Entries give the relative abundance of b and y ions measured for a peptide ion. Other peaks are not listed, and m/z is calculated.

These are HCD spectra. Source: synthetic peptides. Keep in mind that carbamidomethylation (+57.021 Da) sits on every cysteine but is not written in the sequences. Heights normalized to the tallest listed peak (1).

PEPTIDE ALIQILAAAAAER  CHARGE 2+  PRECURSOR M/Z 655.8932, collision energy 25
175.119 0.04 <y1>
185.128 0.31 <b2>
298.213 0.30 <b3>
304.162 0.05 <y2>
330.177 0.01 <y7++>
375.199 0.14 <y3>
386.719 0.01 <y8++>
426.271 0.50 <b4>
443.261 0.01 <y9++>
446.236 0.26 <y4>
507.291 0.17 <y10++>
517.273 0.38 <y5>
539.355 0.53 <b5>
563.833 0.22 <y11++>
588.310 0.55 <y6>
620.375 0.01 <y12++>
652.439 0.20 <b6>
659.347 0.83 <y7>
723.476 0.12 <b7>
772.431 1.00 <y8>
794.513 0.08 <b8>
865.551 0.05 <b9>
885.515 0.48 <y9>
936.588 0.02 <b10>
1007.625 0.01 <b11>
1013.574 0.32 <y10>
1126.658 0.05 <y11>
1136.667 0.01 <b12>

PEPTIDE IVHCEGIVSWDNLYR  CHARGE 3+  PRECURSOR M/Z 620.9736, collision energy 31
175.119 0.12 <y1>
213.160 0.02 <b2>
338.182 0.16 <y2>
348.660 0.04 <b6++>
350.219 0.14 <b3>
405.202 0.03 <b7++>
433.711 0.08 <y6++>
451.266 0.10 <y3>
454.737 0.01 <b8++>
477.227 0.04 <y7++>
498.253 0.03 <b9++>
510.249 0.06 <b4>
526.762 0.02 <y8++>
565.309 0.46 <y4>
639.292 0.09 <b5>
680.336 0.90 <y5>
696.313 0.71 <b6>
705.827 0.01 <b12++>
762.369 0.01 <b13++>
809.397 0.92 <b7>
824.880 0.01 <y13++>
866.416 0.55 <y6>
908.466 0.22 <b8>
953.448 1.00 <y7>
995.498 0.09 <b9>
1052.516 0.17 <y8>
1410.647 0.01 <b12>

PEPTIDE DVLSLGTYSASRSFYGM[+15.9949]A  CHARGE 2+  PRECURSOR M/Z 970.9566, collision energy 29
215.103 1.00 <b2>
237.090 0.38 <y2>
294.112 0.55 <y3>
328.187 0.62 <b3>
415.219 0.67 <b4>
457.175 0.36 <y4>
528.303 0.07 <b5>
585.324 0.11 <b6>
604.244 0.05 <y5>
686.372 0.11 <b7>
691.276 0.04 <y6>
707.309 0.03 <y13++>
763.851 0.04 <y14++>
847.377 0.16 <y7>
849.435 0.03 <b8>
852.915 0.03 <b16++>
863.909 0.07 <y16++>
934.409 0.38 <y8>
1005.446 0.39 <y9>
1092.478 0.80 <y10>
1250.638 0.11 <b12>
1255.541 0.43 <y11>
1337.670 0.05 <b13>
1356.589 0.22 <y12>
1413.610 0.59 <y13>
1484.738 0.09 <b14>
1526.694 0.05 <y14>

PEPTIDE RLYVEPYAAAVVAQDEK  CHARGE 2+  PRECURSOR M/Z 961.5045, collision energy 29
147.113 0.30 <y1>
276.155 0.64 <y2>
391.182 0.50 <y3>
433.256 0.04 <b3>
496.764 0.35 <b8++>
519.241 0.34 <y4>
532.282 0.58 <b9++>
567.801 0.69 <b10++>
590.278 1.00 <y5>
617.335 0.30 <b11++>
661.367 0.74 <b5>
666.869 0.10 <b12++>
689.346 0.56 <y6>
702.388 0.04 <b13++>
758.420 0.03 <b6>
788.415 0.17 <y7>
859.452 0.15 <y8>
921.483 0.18 <b7>
930.489 0.23 <y9>
992.520 0.21 <b8>
1001.526 0.06 <y10>
1063.557 0.33 <b9>
1134.594 0.69 <b10>
1233.663 0.69 <b11>
1261.642 0.33 <y12>
1332.731 0.84 <b12>
1390.685 0.06 <y13>
1403.768 0.46 <b13>
1531.827 0.32 <b14>
1646.854 0.58 <b15>
1775.896 0.16 <b16>

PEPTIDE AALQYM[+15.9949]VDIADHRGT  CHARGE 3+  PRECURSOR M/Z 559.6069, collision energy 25
143.081 0.19 <b2>
235.627 0.02 <y4++>
256.166 0.22 <b3>
293.141 0.02 <y5++>
328.659 0.03 <y6++>
384.224 0.12 <b4>
385.201 0.06 <y7++>
442.715 0.02 <y8++>
470.247 0.07 <y4>
492.249 0.05 <y9++>
547.287 0.02 <b5>
565.767 0.16 <y10++>
585.274 0.06 <y5>
647.298 1.00 <y11++>
656.311 0.10 <y6>
694.323 0.02 <b6>
711.328 0.65 <y12++>
750.867 0.04 <b13++>
767.870 0.56 <y13++>
769.395 0.05 <y7>
803.388 0.08 <y14++>
884.422 0.04 <y8>
908.418 0.01 <b8>
983.490 0.02 <y9>
1130.526 0.01 <y10>
1293.589 0.01 <y11>

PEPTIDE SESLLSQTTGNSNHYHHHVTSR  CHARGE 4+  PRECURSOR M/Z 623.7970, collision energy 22
217.082 0.46 <b2>
300.167 0.01 <y5++>
304.114 0.15 <b3>
368.696 0.01 <y6++>
417.198 0.11 <b4>
496.900 0.01 <y12+++>
515.907 0.01 <y13+++>
518.757 0.01 <y8++>
530.282 0.10 <b5>
549.589 0.06 <y14+++>
583.272 0.12 <y15+++>
587.287 0.01 <y9++>
617.314 0.03 <b6>
625.958 0.16 <y16+++>
644.308 0.02 <y10++>
654.969 1.00 <y17+++>
687.824 0.03 <y11++>
692.663 0.73 <y18+++>
730.358 0.18 <y19+++>
744.846 0.02 <y12++>
759.369 1.00 <y20+++>
773.356 0.05 <y13++>
802.383 0.01 <y21+++>
823.880 0.05 <y14++>
874.404 0.07 <y15++>
981.949 0.04 <y17++>
1038.491 0.01 <y18++>

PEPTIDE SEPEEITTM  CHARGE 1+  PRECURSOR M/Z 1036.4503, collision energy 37
150.058 0.28 <y1>
217.082 1.00 <b2>
251.106 0.73 <y2>
314.135 0.35 <b3>
352.154 0.17 <y3>
443.177 0.74 <b4>
572.220 0.73 <b5>
685.304 0.10 <b6>

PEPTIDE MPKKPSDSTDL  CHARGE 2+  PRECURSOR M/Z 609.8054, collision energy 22
132.102 0.03 <y1>
229.101 0.05 <b2>
247.129 0.07 <y2>
348.177 0.02 <y3>
357.195 0.07 <b3>
435.209 0.05 <y4>
485.290 0.09 <b4>
486.745 0.13 <b9++>
495.759 0.32 <y9++>
544.258 1.00 <b10++>
734.320 0.12 <y7>
784.402 0.06 <b7>
862.415 0.08 <y8>
871.434 0.03 <b8>
972.482 0.07 <b9>
990.510 0.09 <y9>
1087.563 0.17 <y10>